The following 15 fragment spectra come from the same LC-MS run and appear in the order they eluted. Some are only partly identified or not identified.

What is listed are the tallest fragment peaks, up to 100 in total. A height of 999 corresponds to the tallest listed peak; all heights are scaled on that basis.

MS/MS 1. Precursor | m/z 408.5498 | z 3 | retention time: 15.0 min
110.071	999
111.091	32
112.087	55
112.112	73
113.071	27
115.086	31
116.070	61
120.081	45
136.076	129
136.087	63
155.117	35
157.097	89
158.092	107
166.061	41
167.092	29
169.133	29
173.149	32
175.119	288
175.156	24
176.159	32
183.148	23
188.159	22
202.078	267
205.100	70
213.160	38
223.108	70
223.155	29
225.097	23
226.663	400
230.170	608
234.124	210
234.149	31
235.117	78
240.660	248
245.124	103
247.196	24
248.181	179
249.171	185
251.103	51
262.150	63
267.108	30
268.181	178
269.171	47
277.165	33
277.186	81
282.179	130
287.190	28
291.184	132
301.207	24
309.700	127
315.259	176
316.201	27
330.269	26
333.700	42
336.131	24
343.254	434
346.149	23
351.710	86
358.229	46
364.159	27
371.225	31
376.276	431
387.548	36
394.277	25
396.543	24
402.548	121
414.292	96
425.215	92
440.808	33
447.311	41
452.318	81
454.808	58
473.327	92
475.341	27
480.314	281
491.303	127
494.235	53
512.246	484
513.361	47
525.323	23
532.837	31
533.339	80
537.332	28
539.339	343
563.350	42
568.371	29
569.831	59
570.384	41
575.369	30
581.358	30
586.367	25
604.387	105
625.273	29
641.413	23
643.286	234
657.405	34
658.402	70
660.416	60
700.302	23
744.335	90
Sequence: [TMT6plex]-LHTMSYSR (0.90)
Chemical formula: C50[13C]4H87N14[15N]O15S
From protein: YdcF family protein (EG352_03370, A0AAD0YQB4)
Annotated peaks: 175.12 is y1; 262.15 is y2; 425.22 is y3; 512.25 is y4; 643.29 is y5; 744.34 is y6; 343.25 is b1; 480.31 is b2; 240.66 is b2(2+); 581.36 is b3; 291.18 is b3(2+); 158.09 is y1-17; 245.12 is y2-17; 494.24 is y4-18; 625.27 is y5-18; 364.16 is y6-17(2+); 563.35 is b3-18; 282.18 is b3-18(2+); 315.26 is a1; 452.32 is a2; 402.55 is parent-18(3+); 223.11 is int(SY-28); 251.10 is int(SY); 110.07 is immonium H; 112.09 is immonium R-17; 136.08 is immonium Y; 230.17 is whole tag

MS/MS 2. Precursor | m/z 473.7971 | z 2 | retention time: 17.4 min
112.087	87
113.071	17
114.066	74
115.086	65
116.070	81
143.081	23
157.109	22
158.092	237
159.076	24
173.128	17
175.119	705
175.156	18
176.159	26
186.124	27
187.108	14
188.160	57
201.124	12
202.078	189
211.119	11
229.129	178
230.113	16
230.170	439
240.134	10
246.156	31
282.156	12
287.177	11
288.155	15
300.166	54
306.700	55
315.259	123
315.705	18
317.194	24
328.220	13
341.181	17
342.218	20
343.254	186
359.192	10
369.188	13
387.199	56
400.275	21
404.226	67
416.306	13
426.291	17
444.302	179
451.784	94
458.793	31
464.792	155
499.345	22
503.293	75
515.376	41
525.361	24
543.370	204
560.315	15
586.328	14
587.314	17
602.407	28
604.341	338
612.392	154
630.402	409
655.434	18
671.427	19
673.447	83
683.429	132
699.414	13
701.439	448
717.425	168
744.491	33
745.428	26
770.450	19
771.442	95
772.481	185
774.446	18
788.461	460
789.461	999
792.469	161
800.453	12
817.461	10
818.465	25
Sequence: [TMT6plex]-LTVSAAR (0.95)
Chemical formula: C38[13C]4H76N11[15N]O12
From protein: Large ribosomal subunit protein bL34 (rpmH, A0A411DI15)
Annotated peaks: 175.12 is y1; 246.16 is y2; 317.19 is y3; 404.23 is y4; 503.29 is y5; 604.34 is y6; 343.25 is b1; 444.30 is b2; 543.37 is b3; 630.40 is b4; 701.44 is b5; 772.48 is b6; 157.11 is y1-18; 158.09 is y1-17; 229.13 is y2-17; 300.17 is y3-17; 387.20 is y4-17; 586.33 is y6-18; 587.31 is y6-17; 426.29 is b2-18; 525.36 is b3-18; 612.39 is b4-18; 683.43 is b5-18; 315.26 is a1; 416.31 is a2; 515.38 is a3; 602.41 is a4; 673.45 is a5; 464.79 is parent-18(2+); 115.09 is int(AA-28); 143.08 is int(AA); 159.08 is int(SA); 173.13 is int(TV-28); 187.11 is int(VS); 201.12 is int(TV); 230.11 is int(SAA); 288.16 is int(TVS); 359.19 is int(TVSA); 112.09 is immonium R-17; 230.17 is whole tag

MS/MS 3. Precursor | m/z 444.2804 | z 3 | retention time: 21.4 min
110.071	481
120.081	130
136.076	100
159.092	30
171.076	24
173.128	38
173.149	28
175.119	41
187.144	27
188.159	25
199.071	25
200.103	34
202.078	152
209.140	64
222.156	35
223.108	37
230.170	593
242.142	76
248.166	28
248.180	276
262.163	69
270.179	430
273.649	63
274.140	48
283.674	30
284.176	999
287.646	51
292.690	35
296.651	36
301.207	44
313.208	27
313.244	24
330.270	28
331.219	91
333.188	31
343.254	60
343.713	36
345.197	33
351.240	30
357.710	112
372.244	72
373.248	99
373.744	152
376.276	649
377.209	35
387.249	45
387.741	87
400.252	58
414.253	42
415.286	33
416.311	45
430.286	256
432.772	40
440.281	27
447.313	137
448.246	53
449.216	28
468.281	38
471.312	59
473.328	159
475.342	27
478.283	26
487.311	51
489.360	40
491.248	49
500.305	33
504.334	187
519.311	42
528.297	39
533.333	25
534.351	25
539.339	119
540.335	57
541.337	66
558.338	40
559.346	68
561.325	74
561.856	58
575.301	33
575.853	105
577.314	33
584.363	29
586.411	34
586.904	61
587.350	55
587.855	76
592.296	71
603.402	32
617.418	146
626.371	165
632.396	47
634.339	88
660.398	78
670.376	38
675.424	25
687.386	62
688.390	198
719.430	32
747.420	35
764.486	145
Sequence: [TMT6plex]-ISHFLQK[TMT6plex] (0.85)
Chemical formula: C57[13C]8H105N13[15N]2O14
Annotated peaks: 376.28 is y1; 504.33 is y2; 617.42 is y3; 764.49 is y4; 343.25 is b1; 430.29 is b2; 284.18 is b3(2+); 357.71 is b4(2+); 414.25 is b5(2+); 478.28 is b6(2+); 487.31 is y2-17; 110.07 is immonium H; 120.08 is immonium F; 230.17 is whole tag

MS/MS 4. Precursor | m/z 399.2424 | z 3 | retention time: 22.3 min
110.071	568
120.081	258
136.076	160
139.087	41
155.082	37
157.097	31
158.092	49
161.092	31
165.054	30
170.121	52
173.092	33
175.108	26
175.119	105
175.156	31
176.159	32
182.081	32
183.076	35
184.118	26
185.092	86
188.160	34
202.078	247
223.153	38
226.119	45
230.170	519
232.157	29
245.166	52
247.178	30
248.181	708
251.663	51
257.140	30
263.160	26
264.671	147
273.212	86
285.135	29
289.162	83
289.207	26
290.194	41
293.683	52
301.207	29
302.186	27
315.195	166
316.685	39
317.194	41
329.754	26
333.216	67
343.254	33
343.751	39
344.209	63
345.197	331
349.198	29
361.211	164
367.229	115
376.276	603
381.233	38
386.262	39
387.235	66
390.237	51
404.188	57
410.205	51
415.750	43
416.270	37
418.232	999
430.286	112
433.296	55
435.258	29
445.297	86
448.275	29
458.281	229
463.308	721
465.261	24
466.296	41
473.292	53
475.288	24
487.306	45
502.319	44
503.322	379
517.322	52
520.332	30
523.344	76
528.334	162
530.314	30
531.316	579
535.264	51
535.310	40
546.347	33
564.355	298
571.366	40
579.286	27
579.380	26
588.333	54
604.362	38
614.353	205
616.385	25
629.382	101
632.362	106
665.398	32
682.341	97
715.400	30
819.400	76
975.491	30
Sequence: [TMT6plex]-MGLTTSK[TMT6plex] (0.90)
Chemical formula: C46[13C]8H96N10[15N]2O15S
Annotated peaks: 376.28 is y1; 463.31 is y2; 232.16 is y2(2+); 564.36 is y3; 665.40 is y4; 361.21 is b1; 418.23 is b2; 531.32 is b3; 632.36 is b4; 445.30 is y2-18; 223.15 is y2-18(2+); 546.35 is y3-18; 381.23 is y5-17(2+); 614.35 is b4-18; 715.40 is b5-18; 333.22 is a1; 390.24 is a2; 503.32 is a3; 230.17 is whole tag

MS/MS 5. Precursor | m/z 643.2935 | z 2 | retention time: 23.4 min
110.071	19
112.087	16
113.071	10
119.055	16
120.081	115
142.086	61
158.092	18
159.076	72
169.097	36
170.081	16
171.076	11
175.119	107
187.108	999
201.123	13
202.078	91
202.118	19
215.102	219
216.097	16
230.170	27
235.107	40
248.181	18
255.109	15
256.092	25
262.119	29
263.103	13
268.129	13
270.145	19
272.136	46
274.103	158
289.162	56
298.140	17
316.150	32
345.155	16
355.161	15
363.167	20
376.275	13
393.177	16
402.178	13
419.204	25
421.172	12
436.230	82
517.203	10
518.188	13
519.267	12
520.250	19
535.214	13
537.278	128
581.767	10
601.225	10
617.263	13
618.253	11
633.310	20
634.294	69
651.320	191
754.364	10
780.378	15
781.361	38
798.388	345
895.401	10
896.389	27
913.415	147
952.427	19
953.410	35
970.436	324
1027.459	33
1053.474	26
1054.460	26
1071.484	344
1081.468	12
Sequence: unknown

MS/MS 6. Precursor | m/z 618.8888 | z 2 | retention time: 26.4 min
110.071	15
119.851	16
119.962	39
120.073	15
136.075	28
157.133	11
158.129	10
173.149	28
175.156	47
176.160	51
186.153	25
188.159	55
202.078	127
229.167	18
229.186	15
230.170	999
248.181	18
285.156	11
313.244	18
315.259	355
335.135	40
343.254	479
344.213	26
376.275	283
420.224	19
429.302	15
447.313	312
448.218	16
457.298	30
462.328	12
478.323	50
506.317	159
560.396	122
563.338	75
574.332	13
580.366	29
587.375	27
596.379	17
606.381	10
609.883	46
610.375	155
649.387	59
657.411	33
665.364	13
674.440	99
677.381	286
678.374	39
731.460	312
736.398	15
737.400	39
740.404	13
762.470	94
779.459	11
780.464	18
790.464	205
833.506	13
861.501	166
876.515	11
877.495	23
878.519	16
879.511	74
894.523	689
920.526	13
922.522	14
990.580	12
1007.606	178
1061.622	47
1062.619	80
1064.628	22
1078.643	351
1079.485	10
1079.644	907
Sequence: [TMT6plex]-IYGNIAK[TMT6plex] (0.90)
Chemical formula: C52[13C]8H99N11[15N]2O14
Annotated peaks: 376.28 is y1; 447.31 is y2; 560.40 is y3; 674.44 is y4; 731.46 is y5; 894.52 is y6; 343.25 is b1; 506.32 is b2; 563.34 is b3; 677.38 is b4; 790.46 is b5; 861.50 is b6; 429.30 is y2-18; 657.41 is y4-17; 877.50 is y6-17; 315.26 is a1; 478.32 is a2; 649.39 is a4; 762.47 is a5; 833.51 is a6; 609.88 is parent-18(2+); 610.38 is parent-17(2+); 285.16 is int(GNI); 335.14 is int(YGN); 448.22 is int(YGNI); 136.08 is immonium Y; 230.17 is whole tag

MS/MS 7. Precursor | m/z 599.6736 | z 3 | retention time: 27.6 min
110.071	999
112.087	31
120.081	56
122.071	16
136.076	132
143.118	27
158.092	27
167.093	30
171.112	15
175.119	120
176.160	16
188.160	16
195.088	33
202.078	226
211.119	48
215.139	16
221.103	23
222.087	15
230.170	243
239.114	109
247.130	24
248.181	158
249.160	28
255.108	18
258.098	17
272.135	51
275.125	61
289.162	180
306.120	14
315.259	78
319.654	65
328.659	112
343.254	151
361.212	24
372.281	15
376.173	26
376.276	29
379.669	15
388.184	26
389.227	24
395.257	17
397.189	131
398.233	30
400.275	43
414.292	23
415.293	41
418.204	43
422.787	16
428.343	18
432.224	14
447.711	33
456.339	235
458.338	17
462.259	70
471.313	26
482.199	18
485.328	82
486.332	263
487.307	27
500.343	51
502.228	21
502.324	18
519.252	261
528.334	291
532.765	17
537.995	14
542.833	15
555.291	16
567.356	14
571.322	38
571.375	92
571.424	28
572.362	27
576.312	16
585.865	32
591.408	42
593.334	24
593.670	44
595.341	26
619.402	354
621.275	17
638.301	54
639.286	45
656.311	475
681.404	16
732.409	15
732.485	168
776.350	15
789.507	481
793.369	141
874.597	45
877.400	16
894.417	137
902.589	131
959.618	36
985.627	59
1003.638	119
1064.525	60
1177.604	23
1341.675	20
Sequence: unidentified

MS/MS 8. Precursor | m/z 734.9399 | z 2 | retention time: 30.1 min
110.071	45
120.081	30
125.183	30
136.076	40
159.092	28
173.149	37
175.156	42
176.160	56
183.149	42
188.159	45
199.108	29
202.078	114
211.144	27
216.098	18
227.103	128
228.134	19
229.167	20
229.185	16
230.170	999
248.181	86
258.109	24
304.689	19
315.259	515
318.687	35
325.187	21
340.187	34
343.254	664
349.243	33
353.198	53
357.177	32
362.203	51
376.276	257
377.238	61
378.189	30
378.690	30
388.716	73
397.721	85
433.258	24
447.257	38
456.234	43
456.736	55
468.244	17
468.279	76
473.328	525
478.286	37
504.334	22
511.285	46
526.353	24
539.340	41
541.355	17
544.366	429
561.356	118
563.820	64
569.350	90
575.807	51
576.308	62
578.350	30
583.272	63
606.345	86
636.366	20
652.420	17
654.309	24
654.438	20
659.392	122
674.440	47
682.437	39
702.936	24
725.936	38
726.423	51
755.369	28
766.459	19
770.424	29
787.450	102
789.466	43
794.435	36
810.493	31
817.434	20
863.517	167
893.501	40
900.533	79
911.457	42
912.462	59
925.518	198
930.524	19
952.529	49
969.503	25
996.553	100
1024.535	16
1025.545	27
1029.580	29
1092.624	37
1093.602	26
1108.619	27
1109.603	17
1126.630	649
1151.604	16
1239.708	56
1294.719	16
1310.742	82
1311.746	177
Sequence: [TMT6plex]-IPEIQDAPK[TMT6plex] (0.98)
Chemical formula: C61[13C]8H115N13[15N]2O19
Annotated peaks: 376.28 is y1; 473.33 is y2; 544.37 is y3; 659.39 is y4; 787.45 is y5; 900.53 is y6; 1029.58 is y7; 1126.63 is y8; 563.82 is y8(2+); 343.25 is b1; 569.35 is b3; 682.44 is b4; 810.49 is b5; 925.52 is b6; 996.55 is b7; 1093.60 is b8; 526.35 is y3-18; 770.42 is y5-17; 1108.62 is y8-18; 1109.60 is y8-17; 315.26 is a1; 541.36 is a3; 654.44 is a4; 725.94 is parent-18(2+); 726.42 is parent-17(2+); 199.11 is int(PE-28); 227.10 is int(PE); 340.19 is int(PEI); 357.18 is int(IQD); 468.24 is int(PEIQ); 583.27 is int(PEIQD); 654.31 is int(PEIQDA); 230.17 is whole tag

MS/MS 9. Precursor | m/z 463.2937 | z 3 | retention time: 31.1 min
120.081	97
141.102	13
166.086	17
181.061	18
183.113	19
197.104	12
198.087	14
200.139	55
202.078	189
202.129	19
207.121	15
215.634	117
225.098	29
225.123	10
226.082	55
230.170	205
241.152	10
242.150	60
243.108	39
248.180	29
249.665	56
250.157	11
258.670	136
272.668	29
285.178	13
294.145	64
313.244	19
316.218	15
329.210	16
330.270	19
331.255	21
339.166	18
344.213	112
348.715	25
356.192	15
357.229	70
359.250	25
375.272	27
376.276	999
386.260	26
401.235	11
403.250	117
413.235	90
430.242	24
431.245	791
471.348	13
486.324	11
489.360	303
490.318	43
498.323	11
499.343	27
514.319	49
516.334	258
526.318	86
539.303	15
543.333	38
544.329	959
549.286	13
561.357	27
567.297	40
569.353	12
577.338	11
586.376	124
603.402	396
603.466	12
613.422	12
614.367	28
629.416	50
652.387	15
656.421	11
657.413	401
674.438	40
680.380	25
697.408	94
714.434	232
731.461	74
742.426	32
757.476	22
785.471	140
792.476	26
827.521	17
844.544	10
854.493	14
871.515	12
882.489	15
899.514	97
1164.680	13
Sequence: [TMT6plex]-NSILQNIK[TMT6plex] (0.99)
Chemical formula: C56[13C]8H112N14[15N]2O17
Annotated peaks: 376.28 is y1; 489.36 is y2; 603.40 is y3; 731.46 is y4; 844.54 is y5; 344.21 is b1; 431.25 is b2; 544.33 is b3; 657.41 is b4; 785.47 is b5; 899.51 is b6; 359.25 is y1-17; 471.35 is y2-18; 586.38 is y3-17; 714.43 is y4-17; 827.52 is y5-17; 514.32 is y7-17(2+); 413.24 is b2-18; 526.32 is b3-18; 882.49 is b6-17; 316.22 is a1; 403.25 is a2; 516.33 is a3; 629.42 is a4; 757.48 is a5; 871.52 is a6; 242.15 is int(LQ); 243.11 is int(QN); 356.19 is int(LQN); 230.17 is whole tag

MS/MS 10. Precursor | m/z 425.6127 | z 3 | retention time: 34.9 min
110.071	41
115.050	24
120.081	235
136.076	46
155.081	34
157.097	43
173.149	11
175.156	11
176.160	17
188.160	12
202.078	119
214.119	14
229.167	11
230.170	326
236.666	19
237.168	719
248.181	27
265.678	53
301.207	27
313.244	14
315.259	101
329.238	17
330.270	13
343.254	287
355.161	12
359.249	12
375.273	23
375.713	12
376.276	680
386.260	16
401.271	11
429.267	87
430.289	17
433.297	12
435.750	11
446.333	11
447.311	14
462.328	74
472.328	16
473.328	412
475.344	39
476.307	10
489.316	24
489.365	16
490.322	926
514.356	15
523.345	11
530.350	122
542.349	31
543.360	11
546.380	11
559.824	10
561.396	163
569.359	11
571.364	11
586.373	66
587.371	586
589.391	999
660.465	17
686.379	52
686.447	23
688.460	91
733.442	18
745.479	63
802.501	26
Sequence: [TMT6plex]-IFVVGGPK[TMT6plex] (0.95)
Chemical formula: C56[13C]8H105N11[15N]2O13
Annotated peaks: 376.28 is y1; 473.33 is y2; 237.17 is y2(2+); 530.35 is y3; 265.68 is y3(2+); 587.37 is y4; 343.25 is b1; 490.32 is b2; 589.39 is b3; 688.46 is b4; 745.48 is b5; 802.50 is b6; 359.25 is y1-17; 569.36 is y4-18; 315.26 is a1; 462.33 is a2; 561.40 is a3; 660.47 is a4; 115.05 is int(GG); 155.08 is int(GP); 157.10 is int(VG); 214.12 is int(VGG); 120.08 is immonium F; 230.17 is whole tag

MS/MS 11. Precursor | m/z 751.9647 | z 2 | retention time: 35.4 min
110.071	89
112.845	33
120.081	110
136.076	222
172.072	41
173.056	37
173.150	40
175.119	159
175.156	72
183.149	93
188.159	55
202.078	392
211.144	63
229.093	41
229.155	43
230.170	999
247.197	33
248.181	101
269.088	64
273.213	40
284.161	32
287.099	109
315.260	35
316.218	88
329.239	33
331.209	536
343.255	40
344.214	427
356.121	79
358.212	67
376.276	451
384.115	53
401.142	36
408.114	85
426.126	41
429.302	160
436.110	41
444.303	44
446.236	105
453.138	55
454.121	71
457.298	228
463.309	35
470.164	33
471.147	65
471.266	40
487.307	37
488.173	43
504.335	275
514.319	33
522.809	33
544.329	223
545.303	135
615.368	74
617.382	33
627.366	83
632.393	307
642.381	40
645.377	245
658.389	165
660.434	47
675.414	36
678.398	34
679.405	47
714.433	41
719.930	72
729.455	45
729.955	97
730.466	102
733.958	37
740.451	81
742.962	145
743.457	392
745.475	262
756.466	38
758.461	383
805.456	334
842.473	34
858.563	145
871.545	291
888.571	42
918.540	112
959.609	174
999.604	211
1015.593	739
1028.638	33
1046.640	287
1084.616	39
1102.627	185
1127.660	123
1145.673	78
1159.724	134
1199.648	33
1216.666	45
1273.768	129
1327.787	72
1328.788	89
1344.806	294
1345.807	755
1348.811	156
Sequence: [TMT6plex]-NLSTLLQQK[TMT6plex] (0.90)
Chemical formula: C61[13C]8H121N15[15N]2O19
From protein: MoxR-vWA-beta-propeller ternary system domain-containing protein (EU348_14480, A0A411DPS4)
Annotated peaks: 376.28 is y1; 504.34 is y2; 632.39 is y3; 745.48 is y4; 858.56 is y5; 959.61 is y6; 1046.64 is y7; 1159.72 is y8; 344.21 is b1; 457.30 is b2; 544.33 is b3; 645.38 is b4; 758.46 is b5; 871.55 is b6; 999.60 is b7; 1127.66 is b8; 487.31 is y2-17; 615.37 is y3-17; 1028.64 is y7-18; 627.37 is b4-18; 740.45 is b5-18; 316.22 is a1; 429.30 is a2; 617.38 is a4; 730.47 is a5; 742.96 is parent-18(2+); 743.46 is parent-17(2+); 230.17 is whole tag

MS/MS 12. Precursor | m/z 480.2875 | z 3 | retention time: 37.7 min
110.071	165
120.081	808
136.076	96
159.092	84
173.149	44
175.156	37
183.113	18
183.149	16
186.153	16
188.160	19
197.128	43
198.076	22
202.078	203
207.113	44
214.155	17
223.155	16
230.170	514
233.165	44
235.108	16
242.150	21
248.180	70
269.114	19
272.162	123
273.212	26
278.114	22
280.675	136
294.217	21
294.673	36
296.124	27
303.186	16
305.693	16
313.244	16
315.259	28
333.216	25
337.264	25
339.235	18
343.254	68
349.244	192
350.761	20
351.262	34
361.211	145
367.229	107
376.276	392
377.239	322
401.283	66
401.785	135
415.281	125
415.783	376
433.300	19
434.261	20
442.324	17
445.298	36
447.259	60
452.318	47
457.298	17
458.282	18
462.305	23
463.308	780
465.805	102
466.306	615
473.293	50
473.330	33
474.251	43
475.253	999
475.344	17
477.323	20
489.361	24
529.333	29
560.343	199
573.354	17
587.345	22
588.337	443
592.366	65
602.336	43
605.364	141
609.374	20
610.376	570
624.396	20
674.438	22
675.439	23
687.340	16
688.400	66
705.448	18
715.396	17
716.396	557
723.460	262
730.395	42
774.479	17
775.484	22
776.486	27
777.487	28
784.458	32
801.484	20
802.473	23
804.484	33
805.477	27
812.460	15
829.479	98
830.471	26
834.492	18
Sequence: [TMT6plex]-MNIQLFSK[TMT6plex] (0.98)
Chemical formula: C60[13C]8H113N13[15N]2O16S
Annotated peaks: 376.28 is y1; 463.31 is y2; 610.38 is y3; 305.69 is y3(2+); 723.46 is y4; 361.21 is b1; 475.25 is b2; 588.34 is b3; 716.40 is b4; 829.48 is b5; 445.30 is y2-18; 223.16 is y2-18(2+); 592.37 is y3-18; 705.45 is y4-18; 834.49 is y5-17; 812.46 is b5-17; 333.22 is a1; 447.26 is a2; 560.34 is a3; 688.40 is a4; 801.48 is a5; 207.11 is int(FS-28); 214.16 is int(IQ-28); 235.11 is int(FS); 242.15 is int(IQ); 120.08 is immonium F; 230.17 is whole tag

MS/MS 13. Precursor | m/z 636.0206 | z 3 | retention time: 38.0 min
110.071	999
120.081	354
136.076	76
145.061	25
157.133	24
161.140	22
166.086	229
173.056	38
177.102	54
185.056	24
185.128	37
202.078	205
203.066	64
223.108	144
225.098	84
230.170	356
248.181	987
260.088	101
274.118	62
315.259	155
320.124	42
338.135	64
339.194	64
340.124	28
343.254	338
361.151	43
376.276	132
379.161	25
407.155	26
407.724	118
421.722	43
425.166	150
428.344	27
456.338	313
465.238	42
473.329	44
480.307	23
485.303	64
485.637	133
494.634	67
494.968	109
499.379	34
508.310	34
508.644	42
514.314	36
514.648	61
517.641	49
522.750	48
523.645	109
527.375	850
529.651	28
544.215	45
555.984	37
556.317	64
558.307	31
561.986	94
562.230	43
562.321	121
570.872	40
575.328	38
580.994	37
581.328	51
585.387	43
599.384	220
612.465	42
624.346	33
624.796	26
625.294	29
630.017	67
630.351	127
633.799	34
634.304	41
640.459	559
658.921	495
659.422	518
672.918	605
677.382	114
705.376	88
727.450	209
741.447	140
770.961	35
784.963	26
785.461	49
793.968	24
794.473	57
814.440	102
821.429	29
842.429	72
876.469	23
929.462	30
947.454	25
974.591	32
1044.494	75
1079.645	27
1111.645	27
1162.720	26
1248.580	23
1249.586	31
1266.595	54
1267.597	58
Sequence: not identified

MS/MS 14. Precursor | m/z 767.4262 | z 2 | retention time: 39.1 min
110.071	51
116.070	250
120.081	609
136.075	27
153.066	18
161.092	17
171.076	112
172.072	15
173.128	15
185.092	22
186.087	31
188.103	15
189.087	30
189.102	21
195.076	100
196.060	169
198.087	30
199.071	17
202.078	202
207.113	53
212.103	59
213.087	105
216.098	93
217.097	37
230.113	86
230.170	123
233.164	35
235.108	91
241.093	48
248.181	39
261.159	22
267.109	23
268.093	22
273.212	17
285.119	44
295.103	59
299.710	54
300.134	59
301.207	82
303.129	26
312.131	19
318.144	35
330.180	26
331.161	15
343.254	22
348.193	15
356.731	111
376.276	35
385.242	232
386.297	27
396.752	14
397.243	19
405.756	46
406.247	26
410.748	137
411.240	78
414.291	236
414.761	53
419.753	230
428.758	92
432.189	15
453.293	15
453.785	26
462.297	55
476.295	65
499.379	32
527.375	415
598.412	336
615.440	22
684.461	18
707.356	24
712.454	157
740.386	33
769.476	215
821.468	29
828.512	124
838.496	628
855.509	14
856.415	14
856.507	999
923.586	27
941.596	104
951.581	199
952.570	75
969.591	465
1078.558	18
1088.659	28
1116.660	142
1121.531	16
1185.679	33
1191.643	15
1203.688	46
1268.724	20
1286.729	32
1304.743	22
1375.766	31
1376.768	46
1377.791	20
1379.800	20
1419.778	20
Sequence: [TMT6plex]-ALIANGSIFSTNP (0.99)
Chemical formula: C66[13C]4H113N16[15N]O21
Annotated peaks: 116.07 is y1; 230.11 is y2; 331.16 is y3; 301.21 is b1; 414.29 is b2; 527.38 is b3; 598.41 is b4; 712.45 is b5; 769.48 is b6; 856.51 is b7; 969.59 is b8; 1116.66 is b9; 1203.69 is b10; 1304.74 is b11; 212.10 is y2-18; 213.09 is y2-17; 838.50 is b7-18; 951.58 is b8-18; 952.57 is b8-17; 1185.68 is b10-18; 1286.73 is b11-18; 273.21 is a1; 386.30 is a2; 499.38 is a3; 684.46 is a5; 828.51 is a7; 941.60 is a8; 1088.66 is a9; 161.09 is int(ST-28); 171.08 is int(ST-18); 172.07 is int(NG); 186.09 is int(AN); 188.10 is int(TN-28); 189.09 is int(ST); 198.09 is int(TN-18); 207.11 is int(FS-28); 216.10 is int(TN); 217.10 is int(FS-18); 233.16 is int(IF-28); 235.11 is int(FS); 261.16 is int(IF); 285.12 is int(STN-18); 303.13 is int(STN); 330.18 is int(SIF-18); 348.19 is int(SIF); 120.08 is immonium F; 230.17 is whole tag

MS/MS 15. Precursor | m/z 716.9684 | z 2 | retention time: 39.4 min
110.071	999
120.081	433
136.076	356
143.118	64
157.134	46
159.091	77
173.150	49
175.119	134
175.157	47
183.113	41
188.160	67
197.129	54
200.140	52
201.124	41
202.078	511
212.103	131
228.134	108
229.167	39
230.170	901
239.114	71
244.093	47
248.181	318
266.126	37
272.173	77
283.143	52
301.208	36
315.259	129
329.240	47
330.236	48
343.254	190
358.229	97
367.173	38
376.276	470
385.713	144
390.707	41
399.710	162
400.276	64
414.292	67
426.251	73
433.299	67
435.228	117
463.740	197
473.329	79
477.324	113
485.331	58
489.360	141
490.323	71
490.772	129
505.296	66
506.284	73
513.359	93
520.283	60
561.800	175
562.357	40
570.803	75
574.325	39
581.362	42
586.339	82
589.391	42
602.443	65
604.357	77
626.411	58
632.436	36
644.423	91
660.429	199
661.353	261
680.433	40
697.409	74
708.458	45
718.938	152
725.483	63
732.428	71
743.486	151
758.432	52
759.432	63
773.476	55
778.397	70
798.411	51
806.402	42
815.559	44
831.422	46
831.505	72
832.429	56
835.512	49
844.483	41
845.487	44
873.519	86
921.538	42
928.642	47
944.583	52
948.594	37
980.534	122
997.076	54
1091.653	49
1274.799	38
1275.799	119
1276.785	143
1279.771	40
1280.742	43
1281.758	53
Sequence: [TMT6plex]-QFINVIIK[TMT6plex] (0.85)
Chemical formula: C63[13C]8H119N13[15N]2O15
From protein: RDD family protein (EG352_17500, A0AAD0YUU1)
Annotated peaks: 376.28 is y1; 489.36 is y2; 602.44 is y3; 815.56 is y5; 928.64 is y6; 358.23 is b1; 505.30 is b2; 732.43 is b4; 831.51 is b5; 944.58 is b6; 330.24 is a1; 708.46 is parent-17(2+); 120.08 is immonium F; 230.17 is whole tag

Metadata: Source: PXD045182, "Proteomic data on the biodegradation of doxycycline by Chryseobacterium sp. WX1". Derived from Chryseobacterium sp. P567. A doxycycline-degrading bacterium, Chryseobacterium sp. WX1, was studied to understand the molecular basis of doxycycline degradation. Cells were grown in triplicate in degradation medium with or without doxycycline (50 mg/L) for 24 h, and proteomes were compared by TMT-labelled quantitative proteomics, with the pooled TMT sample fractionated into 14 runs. The sample: strain: WX1; material: cells; time: 24 h; medium: doxycycline degradation medium. Digest: trypsin. Instrument: Orbitrap Exploris 480; fragmentation: HCD.